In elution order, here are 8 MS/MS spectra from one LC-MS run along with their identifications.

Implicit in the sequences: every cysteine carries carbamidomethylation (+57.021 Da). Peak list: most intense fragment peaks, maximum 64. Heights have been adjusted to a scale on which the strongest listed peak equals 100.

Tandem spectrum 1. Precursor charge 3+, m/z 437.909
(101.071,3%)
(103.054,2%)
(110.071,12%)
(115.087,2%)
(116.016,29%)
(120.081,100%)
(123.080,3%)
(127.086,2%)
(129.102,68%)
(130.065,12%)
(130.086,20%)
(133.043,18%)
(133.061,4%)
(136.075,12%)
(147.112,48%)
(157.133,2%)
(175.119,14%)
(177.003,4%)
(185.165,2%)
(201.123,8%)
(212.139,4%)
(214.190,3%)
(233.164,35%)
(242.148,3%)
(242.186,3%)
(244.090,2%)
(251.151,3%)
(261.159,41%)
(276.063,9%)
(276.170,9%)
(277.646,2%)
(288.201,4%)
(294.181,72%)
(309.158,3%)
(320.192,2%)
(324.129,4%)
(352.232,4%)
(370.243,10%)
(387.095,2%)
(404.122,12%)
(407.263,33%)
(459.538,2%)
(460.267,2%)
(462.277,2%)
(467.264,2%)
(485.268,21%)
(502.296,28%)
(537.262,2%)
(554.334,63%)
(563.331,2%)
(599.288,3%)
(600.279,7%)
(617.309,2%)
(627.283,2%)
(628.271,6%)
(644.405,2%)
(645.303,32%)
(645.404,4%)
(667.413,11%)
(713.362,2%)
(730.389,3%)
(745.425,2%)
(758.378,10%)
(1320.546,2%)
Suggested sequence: KIQDCIFLFK (confident)
Modified residues: only the fixed ones | Protein: Dynein axonemal heavy chain 8 (DNAH8, Q96JB1)
Peak assignments:
- imm(Q), 101.07
- imm(F), 120.08
- y1-H2O, 129.10
- y1-NH3, 130.09
- imm(C(cam)), 133.04
- y1, 147.11
- a2, 214.19
- int. IF-CO, 233.16
- int. IQ, 242.15
- b2, 242.19
- int. QD, 244.09
- int. IF, 261.16
- int. DC, 276.06
- y2-H2O, 276.17
- y2, 294.18
- b3-H2O, 352.23
- b3, 370.24
- int. QDC, 404.12
- y3, 407.26
- b4-H2O, 467.26
- b4, 485.27
- y4, 554.33
- a5, 617.31
- b5-H2O, 627.28
- b5-NH3, 628.27
- b5, 645.30
- y5, 667.41
- a6, 730.39
- b6, 758.38

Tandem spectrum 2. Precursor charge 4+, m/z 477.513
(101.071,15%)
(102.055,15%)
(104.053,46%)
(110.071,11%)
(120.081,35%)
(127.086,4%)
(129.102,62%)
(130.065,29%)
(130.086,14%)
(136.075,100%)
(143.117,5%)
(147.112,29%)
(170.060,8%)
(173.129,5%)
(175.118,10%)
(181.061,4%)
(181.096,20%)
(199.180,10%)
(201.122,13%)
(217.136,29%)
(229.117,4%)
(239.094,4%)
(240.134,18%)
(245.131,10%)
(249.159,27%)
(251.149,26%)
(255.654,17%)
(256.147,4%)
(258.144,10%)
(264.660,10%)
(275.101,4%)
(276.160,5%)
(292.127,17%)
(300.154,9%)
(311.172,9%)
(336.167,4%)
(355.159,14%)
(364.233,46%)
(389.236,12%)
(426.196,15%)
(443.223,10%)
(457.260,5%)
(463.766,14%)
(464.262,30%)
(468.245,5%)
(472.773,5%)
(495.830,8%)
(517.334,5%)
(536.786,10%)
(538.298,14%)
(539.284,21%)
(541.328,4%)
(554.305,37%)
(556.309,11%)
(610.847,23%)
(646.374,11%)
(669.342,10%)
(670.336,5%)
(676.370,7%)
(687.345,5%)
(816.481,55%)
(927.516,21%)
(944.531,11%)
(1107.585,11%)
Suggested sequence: QKDIAMLYQGLEKLEK (confident)
Modified residues: none | Protein: Glutamine-rich protein 2 (QRICH2, Q9H0J4)
Peak assignments:
- a1, 101.07
- imm(E), 102.06
- imm(M), 104.05
- b2-H2O(2+), 120.08
- y1-H2O, 129.10
- y1-NH3, 130.09
- imm(Y), 136.08
- y1, 147.11
- int. DI-CO, 201.12
- int. ML-CO, 217.14
- int. DI, 229.12
- b2-NH3, 240.13
- int. ML, 245.13
- y2-H2O, 258.14
- y2, 276.16
- int. YQ, 292.13
- int. DIA, 300.15
- b3-NH3, 355.16
- y3, 389.24
- y8-H2O(2+), 463.77
- y8-NH3(2+), 464.26
- b4-NH3, 468.25
- y8(2+), 472.77
- y4, 517.33
- b5-H2O, 538.30
- b5-NH3, 539.28
- y9(2+), 554.31
- b5, 556.31
- y10(2+), 610.85
- y5, 646.37
- b6-H2O, 669.34
- y11(2+), 676.37
- b6, 687.35
- y7, 816.48
- y8-NH3, 927.52
- y8, 944.53
- y9, 1107.59

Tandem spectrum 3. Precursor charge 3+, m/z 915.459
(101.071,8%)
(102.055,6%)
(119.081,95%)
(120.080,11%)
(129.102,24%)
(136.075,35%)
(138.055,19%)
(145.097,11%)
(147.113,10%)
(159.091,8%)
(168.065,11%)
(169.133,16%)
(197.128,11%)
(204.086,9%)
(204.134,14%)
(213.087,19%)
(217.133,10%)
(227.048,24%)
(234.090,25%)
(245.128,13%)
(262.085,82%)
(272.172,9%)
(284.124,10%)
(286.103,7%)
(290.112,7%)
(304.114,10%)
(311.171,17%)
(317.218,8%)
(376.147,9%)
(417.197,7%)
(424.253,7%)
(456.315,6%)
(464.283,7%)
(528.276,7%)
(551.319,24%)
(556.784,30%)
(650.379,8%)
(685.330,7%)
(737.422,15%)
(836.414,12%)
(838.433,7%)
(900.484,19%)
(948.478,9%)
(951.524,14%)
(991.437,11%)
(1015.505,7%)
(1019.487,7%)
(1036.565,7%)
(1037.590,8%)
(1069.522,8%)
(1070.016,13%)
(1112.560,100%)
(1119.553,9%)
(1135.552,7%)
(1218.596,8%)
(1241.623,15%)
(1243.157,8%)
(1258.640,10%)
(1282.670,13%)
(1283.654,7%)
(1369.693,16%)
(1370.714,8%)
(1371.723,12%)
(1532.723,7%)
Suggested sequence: TCPVNLKDGNIYSGLPDYSVSFLGK (confident)
Modified residues: only the fixed ones | Protein: Adenylate kinase 9 (AK9, Q5TCS8)
Peak assignments:
- imm(F), 120.08
- y1-H2O, 129.10
- imm(Y), 136.08
- y1, 147.11
- int. PV-CO, 169.13
- int. PV, 197.13
- y2, 204.13
- int. PD, 213.09
- a2, 234.09
- b2, 262.09
- int. PVN, 311.17
- y3, 317.22
- int. PDY, 376.15
- int. PVNL, 424.25
- y4, 464.28
- y5, 551.32
- y10(2+), 556.78
- y6, 650.38
- b6, 685.33
- y7, 737.42
- y8, 900.48
- y9, 1015.51
- y10, 1112.56
- y21-NH3(2+), 1135.55
- y12, 1282.67
- y13, 1369.69

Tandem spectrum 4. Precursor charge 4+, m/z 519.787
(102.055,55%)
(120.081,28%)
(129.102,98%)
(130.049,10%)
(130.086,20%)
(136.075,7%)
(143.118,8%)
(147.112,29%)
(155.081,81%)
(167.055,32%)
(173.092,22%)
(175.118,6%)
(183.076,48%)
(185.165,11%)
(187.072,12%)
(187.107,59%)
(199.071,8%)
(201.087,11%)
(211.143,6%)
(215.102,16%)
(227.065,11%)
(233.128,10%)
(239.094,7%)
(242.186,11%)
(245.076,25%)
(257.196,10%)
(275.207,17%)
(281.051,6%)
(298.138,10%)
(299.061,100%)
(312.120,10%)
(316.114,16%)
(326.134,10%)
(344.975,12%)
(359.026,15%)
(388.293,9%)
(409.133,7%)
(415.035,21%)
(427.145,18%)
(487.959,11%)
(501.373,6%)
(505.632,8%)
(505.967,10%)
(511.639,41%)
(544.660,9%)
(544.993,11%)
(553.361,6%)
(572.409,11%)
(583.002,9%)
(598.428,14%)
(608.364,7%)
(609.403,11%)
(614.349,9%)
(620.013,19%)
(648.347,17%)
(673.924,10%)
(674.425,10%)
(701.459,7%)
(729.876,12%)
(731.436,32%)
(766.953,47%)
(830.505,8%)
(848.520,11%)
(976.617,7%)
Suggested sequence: EAEDVADEIKKFEALIKK (confident)
Modified residues: none | Protein: Sperm flagellar protein 2 (SPEF2, Q9C093)
Peak assignments:
- a1, 102.06
- imm(F), 120.08
- y1-H2O, 129.10
- y1-NH3, 130.09
- y1, 147.11
- a2, 173.09
- b2-H2O, 183.08
- b2, 201.09
- y2-H2O, 257.20
- y2, 275.21
- b3-H2O, 312.12
- int. AED, 316.11
- y3, 388.29
- b4-H2O, 427.15
- y12(3+), 487.96
- y4, 501.37
- y13(3+), 511.64
- y14(3+), 544.66
- y14(3+)+i, 544.99
- y5, 572.41
- y15(3+), 583.00
- y10(2+), 609.40
- y11(2+), 673.92
- y11(2+)+i, 674.43
- y6, 701.46
- y12(2+), 731.44
- y13(2+), 766.95
- y7-H2O, 830.51
- y7, 848.52
- y8, 976.62

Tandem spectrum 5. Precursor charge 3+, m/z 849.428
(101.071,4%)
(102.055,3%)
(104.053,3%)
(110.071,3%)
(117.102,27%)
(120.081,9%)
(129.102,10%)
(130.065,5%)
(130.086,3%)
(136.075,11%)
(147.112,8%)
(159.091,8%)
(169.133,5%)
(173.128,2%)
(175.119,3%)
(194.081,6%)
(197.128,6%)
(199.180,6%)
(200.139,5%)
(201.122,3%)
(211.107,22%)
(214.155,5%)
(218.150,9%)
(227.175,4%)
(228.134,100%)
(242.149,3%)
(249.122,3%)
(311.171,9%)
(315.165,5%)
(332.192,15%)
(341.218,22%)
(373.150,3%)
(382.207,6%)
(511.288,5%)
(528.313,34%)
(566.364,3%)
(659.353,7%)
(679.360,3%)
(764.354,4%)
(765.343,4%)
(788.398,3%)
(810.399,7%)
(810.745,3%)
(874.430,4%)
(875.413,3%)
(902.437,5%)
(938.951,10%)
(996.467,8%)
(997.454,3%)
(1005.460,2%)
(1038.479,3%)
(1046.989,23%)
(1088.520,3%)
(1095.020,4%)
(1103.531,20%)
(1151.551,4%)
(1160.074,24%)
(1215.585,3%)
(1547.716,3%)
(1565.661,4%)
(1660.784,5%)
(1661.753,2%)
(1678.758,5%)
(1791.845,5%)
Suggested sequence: VQILTDEQFDRLWNEMPVNAK (confident)
Modified residues: none | Protein: EF-hand calcium-binding domain-containing protein 6 (EFCAB6, Q5THR3)
Peak assignments:
- imm(Q), 101.07
- imm(E), 102.06
- imm(M), 104.05
- imm(F), 120.08
- y1-H2O, 129.10
- y1-NH3, 130.09
- y1, 147.11
- imm(W), 159.09
- int. PV-CO, 169.13
- int. PV, 197.13
- int. IL-CO, 199.18
- a2, 200.14
- y2-NH3, 201.12
- b2-NH3, 211.11
- int. QI-CO, 214.16
- y2, 218.15
- int. IL, 227.18
- b2, 228.13
- int. QI, 242.15
- int. PVN, 311.17
- y3-NH3, 315.17
- y3, 332.19
- b3, 341.22
- int. PVNA, 382.21
- y5-NH3, 511.29
- y5, 528.31
- y6, 659.35
- y11(2+), 679.36
- y7, 788.40
- y13(2+), 810.40
- y14(2+), 874.43
- y8, 902.44
- y15(2+), 938.95
- y16(2+), 996.47
- y17-NH3(2+), 1038.48
- y17(2+), 1046.99
- y9, 1088.52
- y18-NH3(2+), 1095.02
- y18(2+), 1103.53
- y19-NH3(2+), 1151.55
- y19(2+), 1160.07
- y20-NH3(2+), 1215.59

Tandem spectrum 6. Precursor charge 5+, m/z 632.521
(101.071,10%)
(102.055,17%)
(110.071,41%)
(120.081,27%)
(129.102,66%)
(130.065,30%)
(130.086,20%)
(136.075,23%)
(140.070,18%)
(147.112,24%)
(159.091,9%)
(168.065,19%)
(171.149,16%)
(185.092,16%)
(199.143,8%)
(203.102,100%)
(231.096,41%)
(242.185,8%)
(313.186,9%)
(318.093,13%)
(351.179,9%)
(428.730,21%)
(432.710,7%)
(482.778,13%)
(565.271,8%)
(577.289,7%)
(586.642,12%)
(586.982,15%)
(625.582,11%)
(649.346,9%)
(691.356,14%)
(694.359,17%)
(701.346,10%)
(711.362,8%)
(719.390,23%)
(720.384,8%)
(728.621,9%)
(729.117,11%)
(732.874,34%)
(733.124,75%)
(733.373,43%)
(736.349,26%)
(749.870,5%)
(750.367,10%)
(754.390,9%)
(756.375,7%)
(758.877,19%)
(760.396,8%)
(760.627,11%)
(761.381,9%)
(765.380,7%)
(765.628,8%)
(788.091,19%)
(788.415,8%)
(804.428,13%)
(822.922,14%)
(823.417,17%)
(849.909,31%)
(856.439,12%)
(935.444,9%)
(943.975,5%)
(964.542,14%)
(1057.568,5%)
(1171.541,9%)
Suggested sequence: TESDDLHTFLLEIKETTESLHGDISSLK (fairly confident)
Modified residues: none | Protein: Nuclear pore complex protein Nup214 (NUP214, P35658)
Peak assignments:
- imm(E), 102.06
- imm(H), 110.07
- imm(F), 120.08
- y1-H2O, 129.10
- y1-NH3, 130.09
- y1, 147.11
- a2, 203.10
- b2, 231.10
- y2-H2O, 242.19
- int. SDD, 318.09
- y8(2+), 428.73
- y16(3+), 586.64
- y16(3+)+i, 586.98
- y13(2+), 694.36
- y7, 719.39
- y14-H2O(2+), 749.87
- y14-NH3(2+), 750.37
- y14(2+), 758.88
- y15(2+), 822.92
- y15(2+)+i, 823.42
- y8, 856.44
- y17(2+), 943.98

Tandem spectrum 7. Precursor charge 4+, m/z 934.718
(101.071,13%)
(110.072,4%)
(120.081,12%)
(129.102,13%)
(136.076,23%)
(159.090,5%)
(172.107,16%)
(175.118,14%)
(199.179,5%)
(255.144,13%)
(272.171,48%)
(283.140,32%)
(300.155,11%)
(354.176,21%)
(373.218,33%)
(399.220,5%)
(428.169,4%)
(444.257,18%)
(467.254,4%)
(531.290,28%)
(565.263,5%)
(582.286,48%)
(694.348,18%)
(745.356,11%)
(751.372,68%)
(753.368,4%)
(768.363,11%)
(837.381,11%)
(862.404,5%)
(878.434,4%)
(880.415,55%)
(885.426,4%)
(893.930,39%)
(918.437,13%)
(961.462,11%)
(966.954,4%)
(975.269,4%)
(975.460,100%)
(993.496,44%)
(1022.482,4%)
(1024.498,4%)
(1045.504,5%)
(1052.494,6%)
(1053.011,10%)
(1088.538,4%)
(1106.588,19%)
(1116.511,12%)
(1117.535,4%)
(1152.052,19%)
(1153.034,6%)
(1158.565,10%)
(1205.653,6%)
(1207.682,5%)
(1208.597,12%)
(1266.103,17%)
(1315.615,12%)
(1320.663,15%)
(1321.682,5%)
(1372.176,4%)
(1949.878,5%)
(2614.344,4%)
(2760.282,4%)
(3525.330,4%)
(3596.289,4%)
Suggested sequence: DPQSPVFHLHPASMELYPGQAIDVILEGYSATPR (confident)
Modified residues: none | Protein: Hydrocephalus-inducing protein homolog (HYDIN, Q4G0P3)
Peak assignments:
- imm(Q), 101.07
- imm(H), 110.07
- imm(F), 120.08
- imm(Y), 136.08
- y1, 175.12
- y2-NH3, 255.14
- y2, 272.17
- int. PGQ, 283.14
- int. AID, 300.16
- int. PGQA, 354.18
- y3, 373.22
- int. AIDV, 399.22
- b4, 428.17
- y4, 444.26
- y5, 531.29
- int. PGQAID, 582.29
- y6, 694.35
- y7, 751.37
- b7-H2O, 753.37
- b21(3+), 768.36
- b15(2+), 837.38
- y8-H2O, 862.40
- y8, 880.42
- b16-NH3(2+), 885.43
- b16(2+), 893.93
- b17-NH3(2+), 966.95
- b17(2+), 975.46
- y9, 993.50
- b19(2+), 1052.49
- y10, 1106.59
- b20(2+), 1116.51
- b21(2+), 1152.05
- b10, 1158.57
- y11, 1205.65
- b22(2+), 1208.60
- b23(2+), 1266.10
- b24(2+), 1315.62
- y12, 1320.66
- b25(2+), 1372.18

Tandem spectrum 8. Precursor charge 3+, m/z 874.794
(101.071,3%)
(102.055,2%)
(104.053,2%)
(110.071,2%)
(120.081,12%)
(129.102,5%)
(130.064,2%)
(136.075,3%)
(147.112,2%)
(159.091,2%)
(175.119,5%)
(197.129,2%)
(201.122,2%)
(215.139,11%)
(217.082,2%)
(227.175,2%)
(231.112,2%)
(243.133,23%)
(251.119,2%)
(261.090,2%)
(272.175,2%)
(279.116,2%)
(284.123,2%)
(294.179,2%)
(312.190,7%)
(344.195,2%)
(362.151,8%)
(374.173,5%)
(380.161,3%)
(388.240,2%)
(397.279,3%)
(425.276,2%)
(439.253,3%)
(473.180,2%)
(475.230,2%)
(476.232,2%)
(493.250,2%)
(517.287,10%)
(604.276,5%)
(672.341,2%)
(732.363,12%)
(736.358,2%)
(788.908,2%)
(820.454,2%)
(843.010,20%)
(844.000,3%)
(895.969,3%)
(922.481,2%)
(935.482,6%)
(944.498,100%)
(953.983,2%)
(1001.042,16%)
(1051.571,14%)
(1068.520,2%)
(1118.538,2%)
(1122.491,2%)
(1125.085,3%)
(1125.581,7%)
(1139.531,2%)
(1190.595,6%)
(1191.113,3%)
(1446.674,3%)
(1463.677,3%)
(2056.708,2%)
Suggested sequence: LEMFTLPTLLPQVSTTFADERGR (confident)
Modified residues: none | Protein: Cilia- and flagella-associated protein 43 (CFAP43, Q8NDM7)
Peak assignments:
- imm(Q), 101.07
- imm(E), 102.06
- imm(M), 104.05
- imm(F), 120.08
- y1, 175.12
- a2, 215.14
- int. LL, 227.18
- b2, 243.13
- int. MF-CO, 251.12
- int. EM, 261.09
- int. MF, 279.12
- int. TLP-H2O, 294.18
- int. TLP, 312.19
- int. MFT-H2O, 362.15
- b3, 374.17
- int. MFT, 380.16
- y3, 388.24
- int. LPTL, 425.28
- y8(2+), 476.23
- y4, 517.29
- b5-H2O, 604.28
- y13(2+), 732.36
- y14(2+), 788.91
- y16(2+), 895.97
- y17-H2O(2+), 935.48
- y17(2+), 944.50
- y18(2+), 1001.04
- y19(2+), 1051.57
- y20(2+), 1125.09
- y20(2+)+i, 1125.58
- y10, 1139.53
- y13-NH3, 1446.67

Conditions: Source species: Homo sapiens. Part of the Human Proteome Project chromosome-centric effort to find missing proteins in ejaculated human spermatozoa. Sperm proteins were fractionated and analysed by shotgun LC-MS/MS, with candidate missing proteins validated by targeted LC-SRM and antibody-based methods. Sample details: material: ejaculated spermatozoa. The protease here was trypsin. Fragmentation by HCD.